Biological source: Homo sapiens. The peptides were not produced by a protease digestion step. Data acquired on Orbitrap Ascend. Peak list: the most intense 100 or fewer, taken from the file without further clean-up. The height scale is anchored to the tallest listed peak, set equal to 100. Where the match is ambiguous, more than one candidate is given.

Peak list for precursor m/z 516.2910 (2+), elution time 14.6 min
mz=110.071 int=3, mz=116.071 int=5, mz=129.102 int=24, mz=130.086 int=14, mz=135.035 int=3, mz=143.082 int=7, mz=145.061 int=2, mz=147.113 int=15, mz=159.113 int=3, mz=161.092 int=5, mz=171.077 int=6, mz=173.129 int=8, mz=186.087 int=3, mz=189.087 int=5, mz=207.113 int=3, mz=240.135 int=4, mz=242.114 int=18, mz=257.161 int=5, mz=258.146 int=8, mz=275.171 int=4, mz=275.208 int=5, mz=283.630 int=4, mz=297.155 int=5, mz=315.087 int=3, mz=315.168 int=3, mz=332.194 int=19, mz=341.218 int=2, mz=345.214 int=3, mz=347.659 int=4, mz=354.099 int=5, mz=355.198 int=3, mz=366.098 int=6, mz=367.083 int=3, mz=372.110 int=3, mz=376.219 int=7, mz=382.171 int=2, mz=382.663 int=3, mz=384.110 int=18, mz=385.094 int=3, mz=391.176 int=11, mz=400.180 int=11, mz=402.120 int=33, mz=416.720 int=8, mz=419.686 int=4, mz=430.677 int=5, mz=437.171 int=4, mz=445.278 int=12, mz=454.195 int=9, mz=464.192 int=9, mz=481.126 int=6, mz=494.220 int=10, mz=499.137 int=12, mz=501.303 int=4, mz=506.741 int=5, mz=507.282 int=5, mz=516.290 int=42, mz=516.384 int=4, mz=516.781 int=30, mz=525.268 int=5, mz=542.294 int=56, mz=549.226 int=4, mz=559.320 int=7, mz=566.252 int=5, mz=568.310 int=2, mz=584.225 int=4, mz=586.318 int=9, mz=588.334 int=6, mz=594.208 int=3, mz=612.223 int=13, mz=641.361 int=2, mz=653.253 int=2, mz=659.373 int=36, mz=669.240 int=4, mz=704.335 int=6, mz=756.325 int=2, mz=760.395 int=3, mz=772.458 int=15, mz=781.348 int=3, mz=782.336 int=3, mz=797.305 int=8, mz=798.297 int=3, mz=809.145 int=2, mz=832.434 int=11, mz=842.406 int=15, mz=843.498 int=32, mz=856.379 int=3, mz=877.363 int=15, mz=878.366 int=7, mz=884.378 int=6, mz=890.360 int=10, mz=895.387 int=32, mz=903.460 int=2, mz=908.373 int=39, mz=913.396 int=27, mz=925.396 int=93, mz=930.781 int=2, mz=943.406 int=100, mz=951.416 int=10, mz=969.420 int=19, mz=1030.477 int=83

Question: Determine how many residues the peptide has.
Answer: It has 10 residues.

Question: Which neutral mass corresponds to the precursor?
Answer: The m/z less the proton mass (1.00728), all multiplied by 2, is 1030.567 Da.

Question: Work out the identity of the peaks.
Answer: y1 +K = 147.113, y2 +K = 275.208, y4 +PE = 501.303, y5 +S = 588.334, y6 +A = 659.373, y7 +I = 772.458, y8 +A = 843.498, b2 +ST = 189.087, y1-H2O = 129.102, y1-NH3 = 130.086, y6-H2O = 641.361, b2-H2O = 171.077, b3-H2O = 242.114, b4-H2O = 355.198, a2 = 161.092, prec-H2O^2 = 507.282, prec^2 = 516.290

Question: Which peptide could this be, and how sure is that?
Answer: STAIASPEKK (high, 99%)

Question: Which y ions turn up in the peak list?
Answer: y1, y2, y4, y5, y6, y7 and y8.

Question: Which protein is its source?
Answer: Nucleolar protein 58 (NOP58, Q9Y2X3), residues 509 to 518.

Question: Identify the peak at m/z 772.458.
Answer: That peak, m/z 772.458, is y7: the last 7 residues (IASPEKK), charge 1+.